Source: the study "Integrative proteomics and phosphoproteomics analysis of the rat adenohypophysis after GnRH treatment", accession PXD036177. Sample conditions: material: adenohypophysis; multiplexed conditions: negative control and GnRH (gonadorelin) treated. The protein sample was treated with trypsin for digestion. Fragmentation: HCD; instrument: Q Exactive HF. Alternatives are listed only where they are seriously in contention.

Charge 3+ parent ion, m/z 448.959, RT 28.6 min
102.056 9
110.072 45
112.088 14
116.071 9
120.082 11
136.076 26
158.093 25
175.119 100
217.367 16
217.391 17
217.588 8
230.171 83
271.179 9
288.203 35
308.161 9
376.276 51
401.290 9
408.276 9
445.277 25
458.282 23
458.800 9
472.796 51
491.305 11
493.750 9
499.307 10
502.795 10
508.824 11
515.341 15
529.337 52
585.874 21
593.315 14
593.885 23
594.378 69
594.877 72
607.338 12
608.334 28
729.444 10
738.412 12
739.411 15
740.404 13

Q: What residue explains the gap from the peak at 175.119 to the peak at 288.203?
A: The residue matching the gap of 113.084 is leucine or isoleucine (L/I), residue mass 113.084.

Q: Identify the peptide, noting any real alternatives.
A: [TMT6plex]-VK[TMT6plex]EELLR, probability 98%

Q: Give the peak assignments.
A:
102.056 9 imm. E
110.072 45 n/a
112.088 14 imm. R-NH3
116.071 9 n/a
120.082 11 n/a
136.076 26 n/a
158.093 25 y(1)-NH3
175.119 100 y(1)
217.367 16 n/a
217.391 17 n/a
217.588 8 n/a
230.171 83 intact tag
271.179 9 y(2)-NH3
288.203 35 y(2)
308.161 9 n/a
376.276 51 n/a
401.290 9 y(3)
408.276 9 b(3)^2
445.277 25 n/a
458.282 23 n/a
458.800 9 n/a
472.796 51 b(4)^2
491.305 11 n/a
493.750 9 n/a
499.307 10 n/a
502.795 10 n/a
508.824 11 y(6)^2
515.341 15 n/a
529.337 52 b(5)^2
585.874 21 b(6)^2
593.315 14 n/a
593.885 23 n/a
594.378 69 n/a
594.877 72 n/a
607.338 12 n/a
608.334 28 n/a
729.444 10 n/a
738.412 12 n/a
739.411 15 n/a
740.404 13 n/a